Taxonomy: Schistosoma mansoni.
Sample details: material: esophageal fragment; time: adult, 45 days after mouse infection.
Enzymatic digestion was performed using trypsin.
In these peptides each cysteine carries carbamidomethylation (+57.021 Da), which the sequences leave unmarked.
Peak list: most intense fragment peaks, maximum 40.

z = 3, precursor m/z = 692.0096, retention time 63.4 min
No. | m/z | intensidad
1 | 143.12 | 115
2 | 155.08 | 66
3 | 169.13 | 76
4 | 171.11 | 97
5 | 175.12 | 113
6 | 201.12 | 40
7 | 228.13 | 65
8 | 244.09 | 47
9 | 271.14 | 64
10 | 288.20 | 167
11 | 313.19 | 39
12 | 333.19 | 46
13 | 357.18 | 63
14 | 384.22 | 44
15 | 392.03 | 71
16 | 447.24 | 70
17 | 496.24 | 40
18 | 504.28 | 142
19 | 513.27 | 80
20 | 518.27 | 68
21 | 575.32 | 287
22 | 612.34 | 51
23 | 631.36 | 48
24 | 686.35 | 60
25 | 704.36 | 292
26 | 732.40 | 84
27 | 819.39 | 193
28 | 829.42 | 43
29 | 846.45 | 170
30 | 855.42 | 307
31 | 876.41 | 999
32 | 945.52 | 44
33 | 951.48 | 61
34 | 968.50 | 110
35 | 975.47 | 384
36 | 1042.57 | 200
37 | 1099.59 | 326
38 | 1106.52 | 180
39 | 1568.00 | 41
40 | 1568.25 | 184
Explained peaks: 175.12 [y1], 228.13 [NL internal], 244.09 [QD internal], 271.14 [b3], 288.20 [y2], 357.18 [NLE internal], 384.22 [b4], 496.24 [b5-NH3], 504.28 [y4], 513.27 [b5], 575.32 [y5], 612.34 [b6], 686.35 [y6-H2O], 704.36 [y6], 819.39 [y7], 855.42 [b8], 876.41 [y8], 951.48 [b9-NH3], 968.50 [b9], 975.47 [y9], 1106.52 [y10]
Proposed sequence: VGNLEVQDLMVGDEASELR, near certain, 99%
Explained intensity: 67% | Backbone bonds with an ion: 14 of 18 | Neutral mass: 2073.007 Da | Order not fixed by the main ion series: V1-N3, Q7-D8, S16-E17